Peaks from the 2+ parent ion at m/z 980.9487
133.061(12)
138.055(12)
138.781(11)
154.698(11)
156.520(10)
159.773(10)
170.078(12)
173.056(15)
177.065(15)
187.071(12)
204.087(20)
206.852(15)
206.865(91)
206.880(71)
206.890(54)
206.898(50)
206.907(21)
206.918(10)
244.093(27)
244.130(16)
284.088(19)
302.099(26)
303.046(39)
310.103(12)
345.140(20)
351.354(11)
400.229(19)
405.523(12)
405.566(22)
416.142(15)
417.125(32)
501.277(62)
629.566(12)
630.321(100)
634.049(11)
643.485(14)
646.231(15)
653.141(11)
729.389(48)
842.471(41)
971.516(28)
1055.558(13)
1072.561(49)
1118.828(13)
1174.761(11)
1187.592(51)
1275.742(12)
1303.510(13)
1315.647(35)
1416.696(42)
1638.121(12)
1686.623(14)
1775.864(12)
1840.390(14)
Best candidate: DGEDQTQDTELVETRPAG
Est. probability: 0.99
Could also be: -
Chemical formula: C78H125N23O36; Calculated monoisotopic mass: 1959.8658 Da; Precursor mass error: +8.7 ppm; Bonds covered: 14 of 17; Observed mass: 1959.883 Da; Residues whose order the peaks leave open: D1-G2, P16-G18
Assigned peaks:
133.061(12) ?
138.055(12) ?
138.781(11) ?
154.698(11) ?
156.520(10) ?
159.773(10) ?
170.078(12) ?
173.056(15) b(2)+
177.065(15) ?
187.071(12) internal GE
204.087(20) ?
206.852(15) ?
206.865(91) ?
206.880(71) ?
206.890(54) ?
206.898(50) ?
206.907(21) ?
206.918(10) ?
244.093(27) internal DQ
244.130(16) y(3)+
284.088(19) b(3)-H2O+
302.099(26) b(3)+
303.046(39) ?
310.103(12) ?
345.140(20) internal DQT
351.354(11) ?
400.229(19) y(4)+
405.523(12) ?
405.566(22) ?
416.142(15) ?
417.125(32) b(4)+
501.277(62) y(5)+
629.566(12) ?
630.321(100) y(6)+
634.049(11) ?
643.485(14) ?
646.231(15) b(6)+
653.141(11) ?
729.389(48) y(7)+
842.471(41) y(8)+
971.516(28) y(9)+
1055.558(13) ?
1072.561(49) y(10)+
1118.828(13) ?
1174.761(11) ?
1187.592(51) y(11)+
1275.742(12) ?
1303.510(13) ?
1315.647(35) y(12)+
1416.696(42) y(13)+
1638.121(12) ?
1686.623(14) ?
1775.864(12) ?
1840.390(14) ?

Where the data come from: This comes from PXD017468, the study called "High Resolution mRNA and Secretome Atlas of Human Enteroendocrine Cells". Sample: Homo sapiens. Experimental condition: material: organoid conditioned medium; treatment: forskolin; dose: 10 µM; time: 24 h secretion after 5 days differentiation; extract: 10 kDa filtrate, endogenous peptides. enzyme=trypsin. Note that the data were acquired on Q Exactive HF with HCD fragmentation.